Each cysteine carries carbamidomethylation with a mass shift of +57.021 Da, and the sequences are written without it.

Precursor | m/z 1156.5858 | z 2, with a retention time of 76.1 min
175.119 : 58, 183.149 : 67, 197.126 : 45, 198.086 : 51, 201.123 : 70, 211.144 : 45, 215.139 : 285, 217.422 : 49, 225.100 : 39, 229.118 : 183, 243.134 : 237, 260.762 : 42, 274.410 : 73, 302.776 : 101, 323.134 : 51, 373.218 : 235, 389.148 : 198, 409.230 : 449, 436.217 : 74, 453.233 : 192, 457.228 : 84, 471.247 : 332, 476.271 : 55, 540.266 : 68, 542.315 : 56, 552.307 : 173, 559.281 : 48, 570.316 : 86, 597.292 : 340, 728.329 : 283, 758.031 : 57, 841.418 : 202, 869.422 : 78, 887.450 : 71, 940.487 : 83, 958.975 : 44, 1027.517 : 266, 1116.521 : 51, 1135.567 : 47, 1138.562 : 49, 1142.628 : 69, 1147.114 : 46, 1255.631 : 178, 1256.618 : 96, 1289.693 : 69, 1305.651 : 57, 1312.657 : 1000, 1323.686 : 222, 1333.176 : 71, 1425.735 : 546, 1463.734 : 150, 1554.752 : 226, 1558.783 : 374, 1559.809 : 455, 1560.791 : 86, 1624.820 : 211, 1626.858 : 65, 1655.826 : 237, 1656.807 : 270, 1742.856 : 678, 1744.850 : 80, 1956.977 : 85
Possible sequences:
#1 EIIDVSTELGVESVIMGMPHR, probability 0.99
Modified residues: none | Chemical formula: C99H166N26O33S2 | Monoisotopic mass: 2311.1552 Da | Mass error: +0.8 ppm | Intensity explained: 60% | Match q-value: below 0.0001 | Observed mass: 2311.157 Da
Peaks accounted for: 175.119 = y1, 201.123 = int(ID-CO), 215.139 = a2, 229.118 = int(ID), 243.134 = b2, 409.230 = y3, 453.233 = b4-H2O, 471.247 = b4, 540.266 = y4, 542.315 = a5, 552.307 = b5-H2O, 570.316 = b5, 597.292 = y5, 728.329 = y6, 841.418 = y7, 869.422 = b8-H2O, 940.487 = y8, 1027.517 = y9, 1138.562 = y10-H2O, 1255.631 = y11, 1312.657 = y12, 1425.735 = y13, 1655.826 = y15, 1742.856 = y16, 1956.977 = y18

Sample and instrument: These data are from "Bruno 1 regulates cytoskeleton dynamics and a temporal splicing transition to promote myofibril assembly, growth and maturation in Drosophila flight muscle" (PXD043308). Sample: Drosophila melanogaster. The proteins had been digested by trypsin. Measured on Q Exactive HF (HCD).